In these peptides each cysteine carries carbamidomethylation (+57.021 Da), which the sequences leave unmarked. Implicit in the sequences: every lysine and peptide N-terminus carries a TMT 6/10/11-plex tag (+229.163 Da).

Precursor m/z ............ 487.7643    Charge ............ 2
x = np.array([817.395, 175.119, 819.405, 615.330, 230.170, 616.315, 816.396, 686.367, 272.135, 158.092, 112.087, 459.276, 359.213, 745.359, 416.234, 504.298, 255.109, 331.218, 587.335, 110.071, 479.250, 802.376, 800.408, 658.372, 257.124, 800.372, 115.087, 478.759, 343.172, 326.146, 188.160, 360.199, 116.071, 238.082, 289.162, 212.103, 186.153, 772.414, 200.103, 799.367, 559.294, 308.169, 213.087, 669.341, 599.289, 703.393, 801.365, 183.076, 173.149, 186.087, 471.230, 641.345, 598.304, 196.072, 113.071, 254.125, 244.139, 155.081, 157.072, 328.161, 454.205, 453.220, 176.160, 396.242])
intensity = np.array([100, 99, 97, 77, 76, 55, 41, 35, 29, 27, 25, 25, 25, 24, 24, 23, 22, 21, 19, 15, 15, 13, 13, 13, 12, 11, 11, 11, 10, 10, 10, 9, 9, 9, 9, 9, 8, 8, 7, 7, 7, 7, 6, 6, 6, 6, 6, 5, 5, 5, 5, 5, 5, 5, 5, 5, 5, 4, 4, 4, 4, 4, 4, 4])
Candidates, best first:
- EGAQANR (prob. 98%)
Formula: C36[13C]4H68N13[15N]O14
Share of listed intensity explained: 58%
Bond coverage: 5 of 6
Protein match: Methylcrotonoyl-CoA carboxylase subunit alpha, mitochondrial (MCCC1, Q96RQ3)
Precursor neutral mass: 973.514 Da
Ion assignments: 112.09 Imm-R-NH3, 158.09 y1-NH3, 175.12 y1, 186.09 int. AN, 200.10 int. AQ, 230.17 tag ion, 257.12 int. GAQ, 272.14 y2-NH3, 289.16 y2, 328.16 int. GAQA, 331.22 a1, 343.17 y3-NH3, 359.21 b1, 360.20 y3, 416.23 b2, 459.28 a3, 471.23 y4-NH3, 478.76 p-H2O++, 479.25 p-NH3++, 559.29 y5, 587.34 a4, 598.30 b4-NH3, 599.29 y6-NH3, 615.33 b4, 616.32 y6, 658.37 a5, 669.34 b5-NH3, 686.37 b5, 772.41 a6, 800.41 b6

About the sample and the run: The analysed material came from Homo sapiens. Recorded for this sample: strain: SK-N-SH; material: cells; extract: streptavidin enrichment of probe-labelled proteins, tryptic peptides; fraction: fraction 1. Digested with trypsin. Fragmentation: HCD; instrument: Orbitrap Fusion.